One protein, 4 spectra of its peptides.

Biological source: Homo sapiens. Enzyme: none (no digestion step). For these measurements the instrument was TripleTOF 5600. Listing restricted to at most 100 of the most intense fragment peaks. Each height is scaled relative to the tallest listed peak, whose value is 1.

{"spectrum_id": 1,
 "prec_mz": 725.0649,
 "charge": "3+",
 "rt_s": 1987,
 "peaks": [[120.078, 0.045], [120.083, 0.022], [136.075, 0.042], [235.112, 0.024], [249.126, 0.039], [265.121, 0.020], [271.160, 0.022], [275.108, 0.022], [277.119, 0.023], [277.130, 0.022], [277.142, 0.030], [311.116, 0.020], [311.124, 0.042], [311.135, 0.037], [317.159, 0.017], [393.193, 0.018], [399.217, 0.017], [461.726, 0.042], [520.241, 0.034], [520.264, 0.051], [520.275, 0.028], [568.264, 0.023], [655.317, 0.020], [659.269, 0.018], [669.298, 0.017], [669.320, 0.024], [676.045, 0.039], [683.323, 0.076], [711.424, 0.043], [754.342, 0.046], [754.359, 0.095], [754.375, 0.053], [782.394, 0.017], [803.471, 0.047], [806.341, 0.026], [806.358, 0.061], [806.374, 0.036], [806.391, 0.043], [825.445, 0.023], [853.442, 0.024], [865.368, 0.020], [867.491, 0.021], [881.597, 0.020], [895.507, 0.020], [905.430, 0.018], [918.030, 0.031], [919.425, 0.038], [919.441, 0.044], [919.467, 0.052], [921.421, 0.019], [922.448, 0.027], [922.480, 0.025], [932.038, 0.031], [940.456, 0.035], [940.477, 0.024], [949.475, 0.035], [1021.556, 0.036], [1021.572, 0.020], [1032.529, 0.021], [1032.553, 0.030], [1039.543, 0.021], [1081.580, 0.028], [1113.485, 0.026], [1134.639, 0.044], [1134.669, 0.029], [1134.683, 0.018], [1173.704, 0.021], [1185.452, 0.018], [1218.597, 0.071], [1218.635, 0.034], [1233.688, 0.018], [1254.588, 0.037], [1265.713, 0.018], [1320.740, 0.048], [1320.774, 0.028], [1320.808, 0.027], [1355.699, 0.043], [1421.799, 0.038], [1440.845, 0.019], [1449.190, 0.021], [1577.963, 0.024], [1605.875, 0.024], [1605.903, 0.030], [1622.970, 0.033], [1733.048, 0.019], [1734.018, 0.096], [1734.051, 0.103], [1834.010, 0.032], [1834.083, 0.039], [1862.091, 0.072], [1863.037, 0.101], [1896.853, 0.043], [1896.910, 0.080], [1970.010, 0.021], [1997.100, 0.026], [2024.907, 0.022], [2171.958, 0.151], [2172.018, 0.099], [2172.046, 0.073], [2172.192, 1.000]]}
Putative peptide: RHPEYAVSVLLRLAKEYE
Estimated confidence: confident, 99%
Fragment annotation:
311.124: y2
568.264: y4
1021.572: y8
1134.639: y9
1233.688: y10
1320.740: y11
940.477: y16(2+)
520.264: b4
683.323: b5
754.359: b6
853.442: b7
940.456: b8
1039.543: b9
520.275: b9(2+)
1265.713: b11
1421.799: b12
711.424: b12(2+)
1605.903: b14
803.471: b14(2+)
1734.018: b15
867.491: b15(2+)
1863.037: b16
932.038: b16(2+)
277.142: b2-NH3
922.448: b8-H2O
461.726: b8-H2O(2+)
1021.556: b9-H2O
825.445: a7
136.075: imm Y

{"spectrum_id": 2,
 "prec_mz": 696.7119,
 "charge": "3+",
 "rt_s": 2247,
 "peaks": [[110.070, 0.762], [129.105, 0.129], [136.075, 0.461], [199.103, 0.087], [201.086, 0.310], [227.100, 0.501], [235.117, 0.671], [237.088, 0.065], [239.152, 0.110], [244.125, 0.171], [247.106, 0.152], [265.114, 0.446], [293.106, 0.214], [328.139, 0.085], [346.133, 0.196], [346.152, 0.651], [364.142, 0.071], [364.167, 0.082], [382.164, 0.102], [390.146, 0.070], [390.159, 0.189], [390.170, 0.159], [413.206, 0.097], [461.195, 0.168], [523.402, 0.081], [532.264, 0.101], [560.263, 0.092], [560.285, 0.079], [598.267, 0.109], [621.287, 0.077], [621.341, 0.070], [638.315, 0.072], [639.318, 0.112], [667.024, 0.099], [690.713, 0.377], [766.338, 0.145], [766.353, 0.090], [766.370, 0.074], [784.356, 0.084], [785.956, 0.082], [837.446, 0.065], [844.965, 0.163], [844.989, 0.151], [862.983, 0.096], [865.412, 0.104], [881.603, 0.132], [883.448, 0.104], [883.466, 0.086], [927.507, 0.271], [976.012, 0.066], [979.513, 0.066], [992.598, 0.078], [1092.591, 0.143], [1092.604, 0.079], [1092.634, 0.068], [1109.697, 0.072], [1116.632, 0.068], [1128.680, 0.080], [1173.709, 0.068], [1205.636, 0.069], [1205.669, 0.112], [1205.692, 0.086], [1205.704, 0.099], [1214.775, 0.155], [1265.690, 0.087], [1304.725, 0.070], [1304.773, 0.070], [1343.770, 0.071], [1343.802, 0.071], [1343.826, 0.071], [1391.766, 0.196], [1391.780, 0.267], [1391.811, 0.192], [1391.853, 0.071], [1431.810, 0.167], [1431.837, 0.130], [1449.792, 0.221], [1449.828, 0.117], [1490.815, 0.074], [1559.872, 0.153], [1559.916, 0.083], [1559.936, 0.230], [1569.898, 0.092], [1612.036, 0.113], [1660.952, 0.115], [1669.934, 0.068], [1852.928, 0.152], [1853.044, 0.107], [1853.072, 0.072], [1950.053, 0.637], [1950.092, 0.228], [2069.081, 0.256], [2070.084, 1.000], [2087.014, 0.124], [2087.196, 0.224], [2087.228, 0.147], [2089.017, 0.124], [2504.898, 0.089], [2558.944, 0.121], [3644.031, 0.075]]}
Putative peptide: HPEYAVSVLLRLAKEYEA
Estimated confidence: confident, 99%
Fragment annotation:
382.164: y3
639.318: y5
979.513: y8
1092.604: y9
1205.692: y10
1304.773: y11
1391.780: y12
1490.815: y13
862.983: y15(2+)
927.507: y16(2+)
976.012: y17(2+)
235.117: b2
364.167: b3
598.267: b5
784.356: b7
883.448: b8
1265.690: b11
1449.828: b13
201.086: y2-H2O
364.142: y3-H2O
621.287: y5-H2O
346.152: b3-H2O
766.353: b7-H2O
865.412: b8-H2O
1431.810: b13-H2O
1559.916: b14-H2O
844.989: b15-H2O(2+)
1853.044: b16-NH3
690.713: p-H2O(3+)
390.170: PEY internal
110.070: imm H
136.075: imm Y

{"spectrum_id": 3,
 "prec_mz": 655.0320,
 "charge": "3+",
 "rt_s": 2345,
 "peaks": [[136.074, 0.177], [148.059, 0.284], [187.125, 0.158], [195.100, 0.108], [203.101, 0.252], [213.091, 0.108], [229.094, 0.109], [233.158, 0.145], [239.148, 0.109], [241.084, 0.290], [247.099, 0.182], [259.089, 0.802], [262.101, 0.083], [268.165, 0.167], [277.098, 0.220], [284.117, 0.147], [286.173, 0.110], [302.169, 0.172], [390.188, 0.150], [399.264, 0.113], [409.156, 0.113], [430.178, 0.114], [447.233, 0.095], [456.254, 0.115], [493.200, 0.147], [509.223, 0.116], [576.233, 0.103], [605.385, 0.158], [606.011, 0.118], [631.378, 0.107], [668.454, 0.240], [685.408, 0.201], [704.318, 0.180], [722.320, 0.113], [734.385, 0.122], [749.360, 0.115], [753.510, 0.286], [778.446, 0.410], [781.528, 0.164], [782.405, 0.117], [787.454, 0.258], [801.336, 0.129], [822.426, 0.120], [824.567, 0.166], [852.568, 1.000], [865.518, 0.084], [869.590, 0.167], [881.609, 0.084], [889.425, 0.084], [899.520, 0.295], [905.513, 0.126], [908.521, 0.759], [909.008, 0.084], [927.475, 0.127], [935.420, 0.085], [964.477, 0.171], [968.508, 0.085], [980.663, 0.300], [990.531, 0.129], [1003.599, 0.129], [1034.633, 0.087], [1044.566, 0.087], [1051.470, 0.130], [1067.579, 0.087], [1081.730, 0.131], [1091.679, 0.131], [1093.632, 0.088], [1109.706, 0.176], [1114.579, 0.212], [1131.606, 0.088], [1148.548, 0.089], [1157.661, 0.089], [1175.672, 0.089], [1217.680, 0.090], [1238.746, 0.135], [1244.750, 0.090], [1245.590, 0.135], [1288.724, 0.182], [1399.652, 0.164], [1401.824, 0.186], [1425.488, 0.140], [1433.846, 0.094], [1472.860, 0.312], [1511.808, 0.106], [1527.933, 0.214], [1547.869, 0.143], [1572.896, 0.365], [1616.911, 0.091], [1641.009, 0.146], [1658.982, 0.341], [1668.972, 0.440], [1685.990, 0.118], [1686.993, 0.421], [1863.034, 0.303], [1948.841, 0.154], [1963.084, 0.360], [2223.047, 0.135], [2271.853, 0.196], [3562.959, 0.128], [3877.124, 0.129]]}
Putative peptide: VSVLLRLAKEYEATLEE
Estimated confidence: confident, 99%
Fragment annotation:
148.059: y1
277.098: y2
390.188: y3
286.173: b3
399.264: b4
668.454: b6
781.528: b7
852.568: b8
980.663: b9
1109.706: b10
1401.824: b12
1472.860: b13
787.454: b14(2+)
1686.993: b15
908.521: b16(2+)
259.089: y2-H2O
268.165: b3-H2O
1091.679: b10-H2O
778.446: b14-H2O(2+)
1668.972: b15-H2O
899.520: b16-H2O(2+)
824.567: a8
1658.982: a15
1963.084: p
493.200: EYEA internal
136.074: imm Y
909.008: b16(2+) isotope

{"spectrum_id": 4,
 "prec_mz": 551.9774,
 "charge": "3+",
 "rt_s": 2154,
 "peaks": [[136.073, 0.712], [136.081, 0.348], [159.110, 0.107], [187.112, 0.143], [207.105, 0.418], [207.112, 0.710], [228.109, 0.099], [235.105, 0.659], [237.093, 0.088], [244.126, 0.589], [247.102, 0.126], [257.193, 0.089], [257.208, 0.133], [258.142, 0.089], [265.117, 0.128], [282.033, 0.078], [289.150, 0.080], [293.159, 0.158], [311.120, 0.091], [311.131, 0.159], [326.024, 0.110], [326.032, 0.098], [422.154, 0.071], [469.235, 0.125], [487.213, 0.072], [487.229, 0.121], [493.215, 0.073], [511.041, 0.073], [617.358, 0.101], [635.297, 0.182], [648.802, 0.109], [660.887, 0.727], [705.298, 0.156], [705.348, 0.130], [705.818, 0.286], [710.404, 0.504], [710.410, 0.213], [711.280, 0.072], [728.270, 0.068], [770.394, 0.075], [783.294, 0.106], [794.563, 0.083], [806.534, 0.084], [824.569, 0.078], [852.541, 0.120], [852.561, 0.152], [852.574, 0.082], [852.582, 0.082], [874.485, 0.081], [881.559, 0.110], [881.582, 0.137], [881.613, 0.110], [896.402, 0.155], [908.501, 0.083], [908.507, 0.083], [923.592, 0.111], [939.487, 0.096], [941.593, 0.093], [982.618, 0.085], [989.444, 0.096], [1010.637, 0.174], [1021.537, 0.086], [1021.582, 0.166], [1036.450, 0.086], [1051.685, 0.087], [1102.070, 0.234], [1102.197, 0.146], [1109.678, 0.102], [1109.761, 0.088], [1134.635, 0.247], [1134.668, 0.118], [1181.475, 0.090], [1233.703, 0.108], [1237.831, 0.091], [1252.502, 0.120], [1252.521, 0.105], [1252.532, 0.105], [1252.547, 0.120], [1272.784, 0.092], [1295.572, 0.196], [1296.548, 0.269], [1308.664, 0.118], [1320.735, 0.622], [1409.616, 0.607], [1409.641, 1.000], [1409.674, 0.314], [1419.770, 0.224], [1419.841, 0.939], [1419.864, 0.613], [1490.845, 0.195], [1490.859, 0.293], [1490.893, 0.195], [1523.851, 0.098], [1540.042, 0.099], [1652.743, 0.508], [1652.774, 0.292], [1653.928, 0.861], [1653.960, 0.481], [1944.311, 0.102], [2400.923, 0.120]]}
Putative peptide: YAVSVLLRLAKEYE
Estimated confidence: confident, 99%
Fragment annotation:
311.120: y2
908.501: y7
1021.582: y8
1134.668: y9
1233.703: y10
617.358: y10(2+)
1320.735: y11
660.887: y11(2+)
1419.841: y12
710.410: y12(2+)
1490.859: y13
235.105: b2
422.154: y3-H2O
207.112: a2
1653.928: p
258.142: AVS internal
136.073: imm Y

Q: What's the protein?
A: Albumin (ALB, P02769, Bos taurus).

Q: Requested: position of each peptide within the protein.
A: RHPEYAVSVLLRLAKEYE (360-377), HPEYAVSVLLRLAKEYEA (361-378), YAVSVLLRLAKEYE (364-377), VSVLLRLAKEYEATLEE (366-382).

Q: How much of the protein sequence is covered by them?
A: A total of 23 of 607 residues (4%).